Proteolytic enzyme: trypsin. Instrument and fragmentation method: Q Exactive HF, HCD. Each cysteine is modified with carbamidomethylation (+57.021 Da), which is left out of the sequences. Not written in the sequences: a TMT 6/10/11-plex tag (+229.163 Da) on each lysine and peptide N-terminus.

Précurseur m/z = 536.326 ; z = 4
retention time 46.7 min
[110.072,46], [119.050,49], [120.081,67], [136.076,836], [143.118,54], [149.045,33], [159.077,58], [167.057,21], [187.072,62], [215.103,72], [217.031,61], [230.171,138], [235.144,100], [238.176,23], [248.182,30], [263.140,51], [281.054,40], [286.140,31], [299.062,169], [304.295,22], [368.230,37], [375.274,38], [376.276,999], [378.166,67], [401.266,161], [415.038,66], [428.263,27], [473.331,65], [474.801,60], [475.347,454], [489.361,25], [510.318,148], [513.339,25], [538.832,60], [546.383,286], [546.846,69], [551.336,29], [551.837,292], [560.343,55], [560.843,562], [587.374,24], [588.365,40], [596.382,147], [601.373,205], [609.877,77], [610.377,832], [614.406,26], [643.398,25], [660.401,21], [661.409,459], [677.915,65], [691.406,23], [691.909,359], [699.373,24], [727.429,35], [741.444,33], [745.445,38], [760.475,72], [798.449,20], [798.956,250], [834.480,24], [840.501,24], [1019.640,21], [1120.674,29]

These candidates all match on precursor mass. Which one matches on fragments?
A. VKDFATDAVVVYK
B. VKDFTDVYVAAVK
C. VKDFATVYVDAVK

C, peptide VKDFATVYVDAVK. Matched b and y ions stand at 7 for A, 8 for B and 16 for C.

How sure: secure, 99%
What each peak is:
  376.28 y1
  136.08 immonium Y
  610.38 b7²⁺
  560.84 b6²⁺
  661.41 y4
  475.35 y2
  691.91 b8²⁺
  551.84 b6-H2O²⁺
  546.38 y3
  798.96 b10²⁺
  601.37 b7-H2O²⁺
  401.27 b3²⁺
  510.32 b5²⁺
  230.17 cleaved tag
  235.14 int(VY-CO)
  760.48 y5
  215.10 int(VD)
  120.08 immonium F
  378.17 int(YVD)
  187.07 int(DA)
  474.80 b4²⁺
  159.08 int(DA-CO)
  263.14 int(VY)
  741.44 b9²⁺
  286.14 int(VDA)
  1120.67 b6
  643.40 y4-H2O
  834.48 b11²⁺
  238.18 y2²⁺